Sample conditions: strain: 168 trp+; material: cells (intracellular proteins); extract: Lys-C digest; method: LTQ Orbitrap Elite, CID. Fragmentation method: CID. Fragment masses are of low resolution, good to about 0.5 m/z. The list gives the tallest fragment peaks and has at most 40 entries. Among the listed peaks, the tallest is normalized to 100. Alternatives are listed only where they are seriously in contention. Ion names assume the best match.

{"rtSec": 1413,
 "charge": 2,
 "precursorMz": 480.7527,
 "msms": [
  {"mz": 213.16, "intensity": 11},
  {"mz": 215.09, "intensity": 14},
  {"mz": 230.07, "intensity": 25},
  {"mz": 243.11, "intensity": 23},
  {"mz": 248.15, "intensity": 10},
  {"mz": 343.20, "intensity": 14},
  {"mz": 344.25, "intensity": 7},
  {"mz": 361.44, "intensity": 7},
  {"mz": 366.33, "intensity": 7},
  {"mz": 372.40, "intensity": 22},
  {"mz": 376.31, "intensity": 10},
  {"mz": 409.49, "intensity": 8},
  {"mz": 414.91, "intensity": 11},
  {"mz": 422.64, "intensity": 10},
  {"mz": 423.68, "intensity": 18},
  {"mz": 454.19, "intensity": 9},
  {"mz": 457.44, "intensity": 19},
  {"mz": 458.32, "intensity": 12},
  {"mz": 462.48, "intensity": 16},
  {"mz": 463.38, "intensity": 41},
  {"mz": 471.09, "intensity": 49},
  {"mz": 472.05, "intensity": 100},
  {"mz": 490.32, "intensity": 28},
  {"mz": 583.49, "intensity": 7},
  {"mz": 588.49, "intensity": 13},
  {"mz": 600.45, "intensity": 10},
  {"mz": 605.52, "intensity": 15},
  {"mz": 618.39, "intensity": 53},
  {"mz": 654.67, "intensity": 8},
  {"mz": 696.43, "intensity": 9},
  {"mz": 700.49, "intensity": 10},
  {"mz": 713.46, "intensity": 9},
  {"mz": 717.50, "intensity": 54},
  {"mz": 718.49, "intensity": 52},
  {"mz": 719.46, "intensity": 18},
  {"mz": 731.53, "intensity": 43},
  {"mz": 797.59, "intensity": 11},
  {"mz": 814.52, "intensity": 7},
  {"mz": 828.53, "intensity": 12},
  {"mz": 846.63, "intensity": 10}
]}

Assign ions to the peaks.
472.05 (precursor-H2O(2+)), 618.39 (y(5)), 731.53 (y(6)), 490.32 (y(4)), 230.07 (b(2)), 343.20 (b(3)), 213.16 (b(2)-NH3), 248.15 (y(2)), 454.19 (b(4)-NH3), 696.43 (b(6)-NH3), 713.46 (b(6) or y(6)-H2O), 814.52 (b(7)), 361.44 (y(3)), 366.33 (y(6)(2+))

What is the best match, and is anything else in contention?
DNLQELTK [0.99]